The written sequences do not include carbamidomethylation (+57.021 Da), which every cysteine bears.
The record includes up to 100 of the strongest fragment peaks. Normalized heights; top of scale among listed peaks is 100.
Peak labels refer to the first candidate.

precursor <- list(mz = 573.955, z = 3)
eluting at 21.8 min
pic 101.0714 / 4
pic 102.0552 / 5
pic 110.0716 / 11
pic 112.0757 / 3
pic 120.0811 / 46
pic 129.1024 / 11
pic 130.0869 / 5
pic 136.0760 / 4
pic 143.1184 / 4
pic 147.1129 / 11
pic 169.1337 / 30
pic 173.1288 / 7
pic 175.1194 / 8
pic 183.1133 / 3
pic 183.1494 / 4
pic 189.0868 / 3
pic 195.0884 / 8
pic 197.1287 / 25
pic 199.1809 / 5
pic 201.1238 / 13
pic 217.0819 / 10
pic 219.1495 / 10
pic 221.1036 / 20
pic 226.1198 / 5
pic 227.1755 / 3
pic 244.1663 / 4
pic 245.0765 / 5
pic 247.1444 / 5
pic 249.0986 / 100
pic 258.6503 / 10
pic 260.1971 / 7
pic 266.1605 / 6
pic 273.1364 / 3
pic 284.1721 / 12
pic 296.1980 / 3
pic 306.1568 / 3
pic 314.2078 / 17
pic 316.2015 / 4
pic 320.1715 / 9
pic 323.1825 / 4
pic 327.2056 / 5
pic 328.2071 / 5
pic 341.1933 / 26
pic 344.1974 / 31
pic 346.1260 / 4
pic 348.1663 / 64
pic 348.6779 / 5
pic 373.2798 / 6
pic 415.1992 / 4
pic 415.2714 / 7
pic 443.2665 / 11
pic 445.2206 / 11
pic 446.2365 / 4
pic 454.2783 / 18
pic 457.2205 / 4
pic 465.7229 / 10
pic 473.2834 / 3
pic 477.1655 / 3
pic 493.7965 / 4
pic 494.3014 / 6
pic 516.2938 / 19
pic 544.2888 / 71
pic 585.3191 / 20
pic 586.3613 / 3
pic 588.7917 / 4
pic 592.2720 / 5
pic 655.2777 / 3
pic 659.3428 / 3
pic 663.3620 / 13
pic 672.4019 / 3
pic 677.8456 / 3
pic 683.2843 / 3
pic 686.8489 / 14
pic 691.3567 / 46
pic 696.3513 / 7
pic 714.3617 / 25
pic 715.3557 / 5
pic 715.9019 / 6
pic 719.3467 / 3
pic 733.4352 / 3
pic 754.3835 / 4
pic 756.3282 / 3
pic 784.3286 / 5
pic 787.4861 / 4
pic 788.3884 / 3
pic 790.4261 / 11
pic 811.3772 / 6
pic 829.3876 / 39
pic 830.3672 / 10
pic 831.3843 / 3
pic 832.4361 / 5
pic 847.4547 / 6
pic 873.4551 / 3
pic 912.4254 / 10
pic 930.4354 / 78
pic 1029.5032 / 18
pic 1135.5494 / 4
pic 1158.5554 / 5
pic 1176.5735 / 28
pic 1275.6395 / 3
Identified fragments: y1 +K = 147.1129, y2 +H = 284.1721, y3 +G = 341.1933, y4 +I = 454.2783, y5 +M = 585.3191, y6 +E = 714.3617, y7 +D = 829.3876, y7(2+) = 415.1992, y8 +T = 930.4354, y8(2+) = 465.7229, y9 +V = 1029.5032, y10 +F = 1176.5735, y10(2+) = 588.7917, y11 +V = 1275.6395, y12(2+) +P = 686.8489, b2 +[Gln->pyro-Glu]-QH = 249.0986, b3 +V = 348.1663, b4 +P = 445.2206, b5 +V = 544.2888, b6 +F = 691.3567, b7 +V = 790.4261, b8(2+) +T = 446.2365, b10 +DE = 1135.5494, y1-18 = 129.1024, y1-17 = 130.0869, y2-18 = 266.1605, y3-18 = 323.1825, y6-18 = 696.3513, y6-18(2+) = 348.6779, y7-18 = 811.3772, y8-18 = 912.4254, y10-18 = 1158.5554, y12-18(2+) = 677.8456, b8-18 = 873.4551, a2 = 221.1036, a3 = 320.1715, a5 = 516.2938, a6 = 663.3620, internal-VP-28 = 169.1337, internal-VT-28 = 173.1288, internal-VT-18 = 183.1133, internal-TD-28 = 189.0868, internal-GH = 195.0884, internal-VP = 197.1287, internal-VT = 201.1238, internal-TD = 217.0819, internal-VF-28 = 219.1495, internal-DE = 245.0765, internal-VF = 247.1444, internal-VPV = 296.1980, internal-PVF = 344.1974, internal-TDE = 346.1260, internal-VPVF = 443.2665, internal-TDEM = 477.1655, internal-PVFVTD = 659.3428, Imm-Q = 101.0714, Imm-E = 102.0552, Imm-H = 110.0716, Imm-F = 120.0811
Call: [Gln->pyro-Glu]-QHVPVFVTDEMIGHK
Est. probability: 99%
Modifications: cyclisation to pyroglutamate on the N-terminus
Monoisotopic mass: 1718.8450 Da
Backbone bonds with an ion: 13 of 14
Measured neutral mass: 1718.843 Da
Stretches of unproven order: Q1-H2

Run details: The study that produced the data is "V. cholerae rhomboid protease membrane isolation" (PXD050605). The material is from Vibrio cholerae O1 biovar El Tor str. N16961. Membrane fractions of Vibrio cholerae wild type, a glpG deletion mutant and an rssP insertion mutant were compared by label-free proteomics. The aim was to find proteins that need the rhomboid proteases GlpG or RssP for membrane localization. Enzyme used for proteolysis: trypsin. Mass spectrometer: Orbitrap Fusion Lumos.